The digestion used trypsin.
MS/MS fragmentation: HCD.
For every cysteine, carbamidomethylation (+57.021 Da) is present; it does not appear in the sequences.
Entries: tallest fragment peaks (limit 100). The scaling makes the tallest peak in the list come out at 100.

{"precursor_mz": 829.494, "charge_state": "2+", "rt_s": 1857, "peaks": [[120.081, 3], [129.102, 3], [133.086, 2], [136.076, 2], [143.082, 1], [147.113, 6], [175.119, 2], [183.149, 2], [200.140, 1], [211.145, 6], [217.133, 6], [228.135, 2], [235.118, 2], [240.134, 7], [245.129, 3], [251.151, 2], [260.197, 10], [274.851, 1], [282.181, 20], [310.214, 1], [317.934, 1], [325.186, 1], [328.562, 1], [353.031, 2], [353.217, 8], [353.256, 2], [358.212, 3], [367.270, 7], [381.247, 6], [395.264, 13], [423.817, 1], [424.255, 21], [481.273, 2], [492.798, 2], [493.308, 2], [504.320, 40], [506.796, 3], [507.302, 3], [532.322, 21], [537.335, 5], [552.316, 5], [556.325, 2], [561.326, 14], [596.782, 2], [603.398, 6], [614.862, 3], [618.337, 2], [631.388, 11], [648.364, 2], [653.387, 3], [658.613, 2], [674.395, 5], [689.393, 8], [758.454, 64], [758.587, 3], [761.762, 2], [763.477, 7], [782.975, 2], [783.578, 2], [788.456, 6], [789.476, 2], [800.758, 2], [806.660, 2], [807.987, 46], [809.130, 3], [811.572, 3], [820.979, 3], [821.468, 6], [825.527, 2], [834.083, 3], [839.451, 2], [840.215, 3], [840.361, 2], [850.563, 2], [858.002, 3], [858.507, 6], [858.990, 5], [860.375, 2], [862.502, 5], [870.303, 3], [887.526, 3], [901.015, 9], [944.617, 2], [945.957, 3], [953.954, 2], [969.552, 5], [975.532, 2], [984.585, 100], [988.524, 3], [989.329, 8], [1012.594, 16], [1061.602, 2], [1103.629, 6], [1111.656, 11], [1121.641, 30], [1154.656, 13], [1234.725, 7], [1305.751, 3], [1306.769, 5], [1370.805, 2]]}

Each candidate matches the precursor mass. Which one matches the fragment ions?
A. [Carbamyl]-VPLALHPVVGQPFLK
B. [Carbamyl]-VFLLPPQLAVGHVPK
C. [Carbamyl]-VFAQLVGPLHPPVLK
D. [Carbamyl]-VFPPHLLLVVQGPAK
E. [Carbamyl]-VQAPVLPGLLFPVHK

It is A, [Carbamyl]-VPLALHPVVGQPFLK.

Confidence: 0.99
Labelled peaks:
m/z 147.113: y1
m/z 260.197: y2
m/z 504.320: y4
m/z 689.393: y6
m/z 788.456: y7
m/z 887.526: y8
m/z 984.585: y9
m/z 492.798: y9++
m/z 1121.641: y10
m/z 561.326: y10++
m/z 1234.725: y11
m/z 1305.751: y12
m/z 653.387: y12++
m/z 758.454: y14++
m/z 143.082: b1
m/z 240.134: b2
m/z 353.217: b3
m/z 424.255: b4
m/z 537.335: b5
m/z 674.395: b6
m/z 1154.656: b11
m/z 129.102: y1-H2O
m/z 820.979: parent-NH3++
m/z 183.149: internal-PL-CO
m/z 211.145: internal-PL
m/z 217.133: internal-PF-CO
m/z 235.118: internal-HP
m/z 245.129: internal-PF
m/z 251.151: internal-LH
m/z 282.181: internal-PLA
m/z 358.212: internal-PFL
m/z 395.264: internal-PLAL
m/z 481.273: internal-PVVGQ
m/z 532.322: internal-PLALH
m/z 120.081: immonium F